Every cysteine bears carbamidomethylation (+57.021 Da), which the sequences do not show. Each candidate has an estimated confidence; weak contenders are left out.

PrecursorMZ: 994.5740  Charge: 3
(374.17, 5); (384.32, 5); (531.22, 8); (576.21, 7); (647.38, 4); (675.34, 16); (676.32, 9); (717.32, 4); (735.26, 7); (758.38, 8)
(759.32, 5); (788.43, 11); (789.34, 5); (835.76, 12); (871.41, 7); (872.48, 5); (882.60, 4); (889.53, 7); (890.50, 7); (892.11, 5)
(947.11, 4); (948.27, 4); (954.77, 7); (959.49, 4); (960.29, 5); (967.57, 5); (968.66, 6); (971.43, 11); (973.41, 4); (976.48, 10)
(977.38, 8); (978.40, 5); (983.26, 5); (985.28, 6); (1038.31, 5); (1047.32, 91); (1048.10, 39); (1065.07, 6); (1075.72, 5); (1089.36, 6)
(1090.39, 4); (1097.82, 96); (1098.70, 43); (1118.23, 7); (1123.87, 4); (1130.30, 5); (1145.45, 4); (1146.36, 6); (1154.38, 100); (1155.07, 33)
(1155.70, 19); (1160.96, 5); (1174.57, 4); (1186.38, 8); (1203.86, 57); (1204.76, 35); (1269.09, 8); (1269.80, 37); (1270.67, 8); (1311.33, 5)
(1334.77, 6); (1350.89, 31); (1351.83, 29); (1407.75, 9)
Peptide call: APIYMVITPNVIRPNEVIQIFATILR - highly likely
Mods: none
Molecular formula: C139H229N35O35S
Bonds covered: 9 of 25
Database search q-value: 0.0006
From protein: CD109 antigen (A0A8W8K934)
Residues: 83-108
Taxon: Magallana gigas
Neutral mass: 2980.700 Da
Fragment assignments:
  384.32 y3-17
  576.21 b5
  675.34 b6
  676.32 b6 13C
  788.43 b7
  789.34 b7 13C
  835.76 y14^2
  871.41 b8-18
  872.48 b8-18 13C
  889.53 b8
  892.11 y15^2
  954.77 b17^2
  1047.32 y18^2
  1097.82 y19^2
  1154.38 y20^2
  1155.70 y10-18
  1203.86 y21^2
  1350.89 y23^2
  1407.75 y24^2

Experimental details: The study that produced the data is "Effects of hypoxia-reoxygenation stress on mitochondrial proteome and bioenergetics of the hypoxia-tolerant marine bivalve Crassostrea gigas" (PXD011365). The material is from Magallana gigas. Sample details: material: gill mitochondria; extract: phosphoprotein-enriched mitochondrial proteins. Digestion enzyme: trypsin. Fragment masses are of low resolution, good to about 0.5 m/z.